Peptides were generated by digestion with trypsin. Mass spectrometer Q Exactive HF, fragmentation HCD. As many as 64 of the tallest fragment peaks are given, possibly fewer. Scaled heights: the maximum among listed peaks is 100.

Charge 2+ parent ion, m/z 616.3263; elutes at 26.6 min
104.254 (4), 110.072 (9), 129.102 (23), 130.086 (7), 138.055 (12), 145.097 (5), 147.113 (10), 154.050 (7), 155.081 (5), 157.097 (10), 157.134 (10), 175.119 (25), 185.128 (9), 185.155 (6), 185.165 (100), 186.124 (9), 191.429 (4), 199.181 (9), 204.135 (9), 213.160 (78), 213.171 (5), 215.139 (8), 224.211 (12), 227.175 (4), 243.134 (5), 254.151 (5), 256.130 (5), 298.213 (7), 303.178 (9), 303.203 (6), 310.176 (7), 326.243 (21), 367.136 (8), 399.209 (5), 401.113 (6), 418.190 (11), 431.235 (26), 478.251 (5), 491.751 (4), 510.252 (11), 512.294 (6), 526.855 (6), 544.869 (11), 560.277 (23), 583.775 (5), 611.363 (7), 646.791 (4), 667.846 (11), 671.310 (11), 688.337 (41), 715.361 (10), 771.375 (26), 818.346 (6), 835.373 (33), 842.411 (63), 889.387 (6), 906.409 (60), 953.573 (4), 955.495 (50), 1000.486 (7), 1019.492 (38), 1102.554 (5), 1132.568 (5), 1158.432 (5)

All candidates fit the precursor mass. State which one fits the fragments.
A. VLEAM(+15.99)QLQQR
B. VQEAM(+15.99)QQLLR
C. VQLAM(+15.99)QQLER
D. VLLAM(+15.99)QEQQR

VLLAM(+15.99)QEQQR, labeled D. b and y ions matched to peaks: 9 for A, 2 for B, 2 for C and 13 for D.

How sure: confident
Peak identities: 185.165: a_2, 213.160: b_2, 842.411: y_7-CH4SO, 906.409: y_7, 955.495: y_8-CH4SO, 688.337: y_5, 1019.492: y_8, 835.373: y_6, 431.235: y_3, 771.375: y_6-CH4SO, 175.119: y_1, 560.277: y_4, 326.243: b_3, 510.252: y_8 2+, 418.190: y_6 2+, 671.310: y_5-NH3, 157.134: LA-CO internal, 185.128: LA internal, 303.178: y_2, 199.181: LL-CO internal, 298.213: LLA internal, 818.346: y_6-NH3, 889.387: y_7-NH3, 1132.568: y_9, 478.251: y_8-CH4SO 2+, 227.175: LL internal